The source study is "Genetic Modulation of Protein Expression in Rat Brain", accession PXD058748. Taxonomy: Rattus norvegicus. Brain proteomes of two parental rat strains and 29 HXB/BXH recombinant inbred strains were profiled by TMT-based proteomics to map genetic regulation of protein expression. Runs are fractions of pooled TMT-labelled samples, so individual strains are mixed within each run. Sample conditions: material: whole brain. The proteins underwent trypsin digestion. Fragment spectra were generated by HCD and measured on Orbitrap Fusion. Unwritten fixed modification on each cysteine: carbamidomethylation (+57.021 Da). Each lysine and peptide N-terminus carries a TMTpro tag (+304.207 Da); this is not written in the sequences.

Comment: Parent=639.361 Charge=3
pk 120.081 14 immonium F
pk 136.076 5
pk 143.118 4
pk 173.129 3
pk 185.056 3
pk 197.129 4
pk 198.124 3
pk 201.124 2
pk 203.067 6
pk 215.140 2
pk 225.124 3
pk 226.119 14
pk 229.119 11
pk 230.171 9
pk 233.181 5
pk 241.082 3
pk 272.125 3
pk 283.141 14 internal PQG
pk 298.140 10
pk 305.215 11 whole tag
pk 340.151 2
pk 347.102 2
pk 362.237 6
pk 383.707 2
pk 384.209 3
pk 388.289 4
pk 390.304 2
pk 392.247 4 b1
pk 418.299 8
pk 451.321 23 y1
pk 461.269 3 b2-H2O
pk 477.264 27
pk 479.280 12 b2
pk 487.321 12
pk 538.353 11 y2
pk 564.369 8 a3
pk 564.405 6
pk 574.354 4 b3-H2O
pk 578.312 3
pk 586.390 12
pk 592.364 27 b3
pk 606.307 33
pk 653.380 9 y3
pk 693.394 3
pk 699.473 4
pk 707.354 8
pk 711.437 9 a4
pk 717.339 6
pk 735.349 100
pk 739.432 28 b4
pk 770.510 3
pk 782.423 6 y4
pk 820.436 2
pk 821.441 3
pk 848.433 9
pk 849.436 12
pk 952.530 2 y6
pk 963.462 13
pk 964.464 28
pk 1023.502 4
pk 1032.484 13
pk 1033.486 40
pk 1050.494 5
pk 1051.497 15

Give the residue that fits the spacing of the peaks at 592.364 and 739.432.
It works out to 147.068, which fits phenylalanine (F) (residue mass 147.068).

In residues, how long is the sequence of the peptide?
Its length is 12 residues.

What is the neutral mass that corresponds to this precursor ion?
The expression (m/z − 1.00728) × 3 evaluates to 1915.061 Da.

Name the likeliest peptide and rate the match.
SSLFPQGLEDSK, 0.99

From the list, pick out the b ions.
b1, b2, b3 and b4.

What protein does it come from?
Glutamate receptor ionotropic, NMDA 2A (Grin2a, Q00959), residues 1341 to 1352.